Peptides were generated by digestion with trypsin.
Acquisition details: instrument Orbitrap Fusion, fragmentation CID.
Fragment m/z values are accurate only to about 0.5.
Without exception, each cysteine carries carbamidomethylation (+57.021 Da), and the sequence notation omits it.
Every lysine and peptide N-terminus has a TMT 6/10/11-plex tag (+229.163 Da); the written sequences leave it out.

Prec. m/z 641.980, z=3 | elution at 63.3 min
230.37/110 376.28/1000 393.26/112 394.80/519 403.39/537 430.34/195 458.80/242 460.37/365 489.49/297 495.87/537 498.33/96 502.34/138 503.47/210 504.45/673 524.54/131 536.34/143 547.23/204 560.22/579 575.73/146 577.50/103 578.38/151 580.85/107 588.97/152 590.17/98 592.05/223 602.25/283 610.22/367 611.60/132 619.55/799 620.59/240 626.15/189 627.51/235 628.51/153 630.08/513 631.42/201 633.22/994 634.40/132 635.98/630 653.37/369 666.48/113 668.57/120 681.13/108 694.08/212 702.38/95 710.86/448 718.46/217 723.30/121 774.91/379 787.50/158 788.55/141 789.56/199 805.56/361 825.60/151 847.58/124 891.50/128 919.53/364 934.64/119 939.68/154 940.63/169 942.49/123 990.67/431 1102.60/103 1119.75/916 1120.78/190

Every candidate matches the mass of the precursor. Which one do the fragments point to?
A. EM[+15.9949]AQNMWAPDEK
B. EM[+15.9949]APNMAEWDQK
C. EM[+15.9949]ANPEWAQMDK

Option B: EM[+15.9949]APNMAEWDQK.

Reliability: fairly confident
Assigned peaks:
| m/z | ion |
|---|---|
| 376.28 | y1 |
| 403.39 | y4^2+ |
| 460.37 | b6^2+ |
| 495.87 | b7^2+ |
| 503.47 | y6^2+ |
| 504.45 | y2 |
| 560.22 | b8^2+ |
| 577.50 | b3 |
| 619.55 | y3 |
| 620.59 | y3 isotope |
| 626.15 | y8^2+ |
| 653.37 | b9^2+ |
| 710.86 | b10^2+ |
| 774.91 | b11^2+ |
| 787.50 | y4-18 |
| 805.56 | y4 |
| 919.53 | b6 |
| 934.64 | y5 |
| 990.67 | b7 |
| 1119.75 | b8 |
| 1120.78 | b8 isotope |